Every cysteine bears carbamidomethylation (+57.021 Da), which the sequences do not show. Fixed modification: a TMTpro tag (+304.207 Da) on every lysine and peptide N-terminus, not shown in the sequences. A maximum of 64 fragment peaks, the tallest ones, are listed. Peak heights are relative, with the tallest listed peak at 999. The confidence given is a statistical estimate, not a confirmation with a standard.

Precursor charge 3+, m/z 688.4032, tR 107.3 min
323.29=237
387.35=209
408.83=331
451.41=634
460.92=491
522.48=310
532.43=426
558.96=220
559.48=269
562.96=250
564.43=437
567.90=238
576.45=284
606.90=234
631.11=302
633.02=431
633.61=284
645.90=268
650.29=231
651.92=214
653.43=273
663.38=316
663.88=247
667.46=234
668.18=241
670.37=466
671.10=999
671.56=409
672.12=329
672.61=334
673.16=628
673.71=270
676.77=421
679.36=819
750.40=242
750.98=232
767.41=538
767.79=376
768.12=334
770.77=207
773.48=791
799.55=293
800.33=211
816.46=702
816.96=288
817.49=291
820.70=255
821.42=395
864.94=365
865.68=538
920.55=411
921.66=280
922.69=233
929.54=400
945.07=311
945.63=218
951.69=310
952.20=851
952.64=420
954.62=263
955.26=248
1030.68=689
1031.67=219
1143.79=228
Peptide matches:
- LNLQFLTLHDYLLR - 0.99
Modified residues: only the fixed ones | Elemental formula: C91[13C]7H156N22[15N]2O24 | Calculated mass: 2062.1900 Da | Error: -1.1 ppm | Share of listed intensity explained: 29% | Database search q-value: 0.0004 | Taxon: Homo sapiens | Order not fixed by the main ion series: L1-N2, L3-Q4, Y11-L13
Matched peaks:
- 564.43: y4
- 679.36: y5
- 816.46: y6
- 929.54: y7
- 1030.68: y8
- 1143.79: y9
- 645.90: y10²⁺
- 532.43: b2
- 773.48: b4
- 920.55: b5
- 567.90: b7²⁺
- 750.40: b10²⁺
- 945.07: b13²⁺
- 558.96: b7-H2O²⁺
- 921.66: b5 iso1
- 1031.67: y8 iso1

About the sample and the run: Species sampled: Homo sapiens. Conditions of this sample: material: cultured cells; extract: OOPS interface (RNA-bound proteins); mixed conditions: mesothelioma patient-derived cell lines 7T, 8T, 13T and healthy primary control cells. The proteins had been digested by trypsin. Recorded with CID fragmentation (instrument: Orbitrap Fusion Lumos). MS2 resolution: low (0.5 m/z tolerance).